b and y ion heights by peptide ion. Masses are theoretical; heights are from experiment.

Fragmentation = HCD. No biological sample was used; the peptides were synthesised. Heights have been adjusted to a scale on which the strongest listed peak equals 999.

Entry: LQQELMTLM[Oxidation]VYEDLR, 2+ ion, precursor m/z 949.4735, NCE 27
175.119 130 y(1)
242.150 549 b(2)
288.203 410 y(2)
370.208 280 b(3)
403.230 120 y(3)
499.251 390 b(4)
532.273 250 y(4)
612.335 260 b(5)
695.336 509 y(5)
700.352 40 y(11)(2+)
743.376 180 b(6)
794.404 310 y(6)
828.902 160 y(13)(2+)
844.423 60 b(7)
941.440 659 y(7)
957.507 70 b(8)
1054.524 440 y(8)
1104.543 60 b(9)
1155.571 969 y(9)
1286.612 999 y(10)
1399.696 519 y(11)
1528.739 390 y(12)
1656.797 350 y(13)

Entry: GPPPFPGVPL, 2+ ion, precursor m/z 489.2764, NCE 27
132.102 60 y(1)
155.081 70 b(2)
229.155 999 y(2)
252.134 30 b(3)
349.187 40 b(4)
482.297 130 y(5)
496.255 110 b(5)
650.330 80 b(7)
749.398 360 b(8)
823.471 40 y(8)

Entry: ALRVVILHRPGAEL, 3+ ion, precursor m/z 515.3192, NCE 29
132.102 320 y(1)
261.145 10 y(2)
270.187 70 b(5)(2+)
326.729 30 b(6)(2+)
341.230 40 b(3)
390.212 240 y(7)(2+)
440.298 40 b(4)
446.754 90 y(8)(2+)
451.800 40 b(8)(2+)
486.256 190 y(5)
503.296 20 y(9)(2+)
529.851 360 b(9)(2+)
539.366 360 b(5)
602.364 10 y(11)(2+)
606.888 60 b(11)(2+)
642.407 360 b(12)(2+)
652.450 470 b(6)
706.928 999 b(13)(2+)
765.535 230 b(7)
779.416 410 y(7)
892.500 140 y(8)
1005.584 20 y(9)

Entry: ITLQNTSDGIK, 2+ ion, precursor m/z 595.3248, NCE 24
147.113 140 y(1)
215.139 769 b(2)
317.218 120 y(3)
328.223 30 b(3)
431.717 140 y(8)(2+)
432.245 30 y(4)
456.282 130 b(4)
488.259 999 y(9)(2+)
519.277 120 y(5)
538.783 380 y(10)(2+)
570.325 40 b(5)
620.325 210 y(6)
671.372 20 b(6)
734.368 799 y(7)
862.427 729 y(8)
873.431 30 b(8)
930.453 20 b(9)
975.511 949 y(9)
1043.537 30 b(10)
1076.558 350 y(10)

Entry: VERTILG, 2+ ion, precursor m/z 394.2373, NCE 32
189.123 230 y(2)
229.118 60 b(2)
243.637 70 b(4)(2+)
385.219 170 b(3)
486.267 589 b(4)
559.356 150 y(5)
599.351 999 b(5)
688.399 300 y(6)
712.435 50 b(6)

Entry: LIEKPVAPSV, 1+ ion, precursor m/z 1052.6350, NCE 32
205.118 41 y(2)
227.175 340 b(2)
302.171 814 y(3)
356.218 278 b(3)
373.208 299 y(4)
484.313 185 b(4)
569.329 886 y(6)
581.366 175 b(5)
680.434 350 b(6)
697.424 247 y(7)
751.471 999 b(7)
826.467 72 y(8)
848.524 41 b(8)

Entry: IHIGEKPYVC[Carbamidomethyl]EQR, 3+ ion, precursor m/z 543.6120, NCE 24
251.150 390 b(2)
303.178 50 y(2)
364.234 120 b(3)
469.758 20 b(8)(2+)
476.221 60 y(7)(2+)
519.293 20 b(9)(2+)
540.269 30 y(8)(2+)
550.298 10 b(5)
592.251 60 y(4)
633.301 360 y(10)(2+)
663.829 20 b(11)(2+)
678.393 20 b(6)
689.843 999 y(11)(2+)
691.319 30 y(5)
758.372 30 y(12)(2+)
854.383 10 y(6)
951.435 110 y(7)

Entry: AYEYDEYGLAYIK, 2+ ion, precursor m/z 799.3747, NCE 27
147.113 140 y(1)
235.108 999 b(2)
260.197 150 y(2)
364.150 480 b(3)
423.260 220 y(3)
494.297 250 y(4)
527.214 40 b(4)
607.381 60 y(5)
617.803 20 y(10)(2+)
642.241 50 b(5)
664.403 470 y(6)
763.856 30 y(12)(2+)
771.283 30 b(6)
827.466 420 y(7)
934.346 20 b(7)
956.509 300 y(8)
991.368 10 b(8)
1071.536 669 y(9)
1104.452 50 b(9)
1175.489 20 b(10)
1234.599 859 y(10)
1338.552 10 b(11)
1363.642 549 y(11)

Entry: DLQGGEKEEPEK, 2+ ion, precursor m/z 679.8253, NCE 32
147.113 310 y(1)
229.118 330 b(2)
276.155 90 y(2)
357.177 130 b(3)
373.208 639 y(3)
414.198 40 b(4)
471.220 20 b(5)
473.230 30 y(8)(2+)
501.741 150 y(9)(2+)
502.251 210 y(4)
565.770 430 y(10)(2+)
600.262 50 b(6)
622.312 220 y(11)(2+)
631.293 160 y(5)
728.357 20 b(7)
759.388 160 y(6)
857.400 130 b(8)
888.431 50 y(7)
945.452 180 y(8)
986.443 330 b(9)
1002.474 999 y(9)
1083.495 20 b(10)
1130.532 150 y(10)
1212.538 100 b(11)